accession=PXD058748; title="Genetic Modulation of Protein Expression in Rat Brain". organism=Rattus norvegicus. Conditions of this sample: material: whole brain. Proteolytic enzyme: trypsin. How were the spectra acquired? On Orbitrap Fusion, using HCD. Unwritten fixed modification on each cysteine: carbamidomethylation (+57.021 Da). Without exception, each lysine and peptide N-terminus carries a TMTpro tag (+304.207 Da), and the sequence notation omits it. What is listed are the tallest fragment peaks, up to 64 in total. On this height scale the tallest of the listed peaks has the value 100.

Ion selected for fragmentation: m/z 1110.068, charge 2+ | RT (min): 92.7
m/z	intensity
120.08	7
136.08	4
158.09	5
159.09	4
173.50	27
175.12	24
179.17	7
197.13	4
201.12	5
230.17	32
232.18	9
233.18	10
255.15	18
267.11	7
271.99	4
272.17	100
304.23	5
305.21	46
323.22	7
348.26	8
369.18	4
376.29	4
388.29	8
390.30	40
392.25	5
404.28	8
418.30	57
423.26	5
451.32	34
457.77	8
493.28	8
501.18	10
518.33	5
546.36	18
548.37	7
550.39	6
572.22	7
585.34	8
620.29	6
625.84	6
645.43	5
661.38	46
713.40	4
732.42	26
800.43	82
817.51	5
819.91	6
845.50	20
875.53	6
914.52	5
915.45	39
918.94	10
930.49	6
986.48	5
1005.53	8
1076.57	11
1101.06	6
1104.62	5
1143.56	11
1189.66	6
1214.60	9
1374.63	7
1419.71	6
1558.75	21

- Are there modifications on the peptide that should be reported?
  No modification to report.

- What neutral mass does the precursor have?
  It comes to 2218.121 Da, via (m/z − 1.00728) × 2.

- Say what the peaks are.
  y1 +R = 175.12, y2 +P = 272.17, y5 +ALE = 585.34, y6 +Q = 713.40, y7 +S = 800.43, y8 +D = 915.45, y10 +LD = 1143.56, y11 +A = 1214.60, y12 +C = 1374.63, y14 +AL = 1558.75, b1 +I = 418.30, b2 +Q = 546.36, b3 +D = 661.38, b4 +A = 732.42, b5 +L = 845.50, b6 +C = 1005.53, b7 +A = 1076.57, b8 +L = 1189.66, b10 +DD = 1419.71, y1-17 = 158.09, y2-17 = 255.15, a1 = 390.30, a5 = 817.51, precursor-18^2 = 1101.06, intact tag = 305.21

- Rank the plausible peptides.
  1. IQDALCALDDSQALEPR, 99%

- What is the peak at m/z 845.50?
  m/z 845.50: b5, the first 5 residues (IQDAL), charge 1+.

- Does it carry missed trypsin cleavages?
  No missed sites.

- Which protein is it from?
  Sorting nexin 19 (Snx19, D3ZXB9), residues 402 to 418.